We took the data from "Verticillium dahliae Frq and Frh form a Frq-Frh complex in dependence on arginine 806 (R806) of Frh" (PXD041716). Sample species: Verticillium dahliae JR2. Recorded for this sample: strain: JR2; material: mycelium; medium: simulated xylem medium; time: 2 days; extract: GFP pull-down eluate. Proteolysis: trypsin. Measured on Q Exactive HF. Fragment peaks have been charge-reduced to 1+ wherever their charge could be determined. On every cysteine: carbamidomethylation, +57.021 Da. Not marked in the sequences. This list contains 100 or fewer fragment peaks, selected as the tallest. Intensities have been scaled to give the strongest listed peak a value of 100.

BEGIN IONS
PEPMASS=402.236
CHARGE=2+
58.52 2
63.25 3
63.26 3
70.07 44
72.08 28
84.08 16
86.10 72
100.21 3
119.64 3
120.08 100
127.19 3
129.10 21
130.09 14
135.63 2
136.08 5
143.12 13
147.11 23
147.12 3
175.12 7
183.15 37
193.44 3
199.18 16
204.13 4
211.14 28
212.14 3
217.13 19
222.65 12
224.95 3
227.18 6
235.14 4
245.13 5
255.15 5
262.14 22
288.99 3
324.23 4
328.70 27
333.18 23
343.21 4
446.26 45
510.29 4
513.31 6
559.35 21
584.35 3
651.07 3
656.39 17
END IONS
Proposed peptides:
1. FPIIADK: 0.99
Mods: none
Chemical formula: C39H62N8O10
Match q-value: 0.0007
Neutral mass: 802.457 Da
Stretches of unproven order: none
Fragment ions: imm(P) = 70.07, imm(K-NH3) = 84.08, imm(L/I) = 86.10, imm(F) = 120.08, y1-H2O = 129.10, y1-NH3 = 130.09, y1 = 147.11, internal-PI-CO = 183.15, internal-II-CO = 199.18, internal-PI = 211.14, a2 = 217.13, internal-II = 227.18, b2 = 245.13, y2 = 262.14, internal-PII = 324.23, y6++ = 328.70, y3 = 333.18, y4 = 446.26, internal-PIIAD = 510.29, y5 = 559.35, y6 = 656.39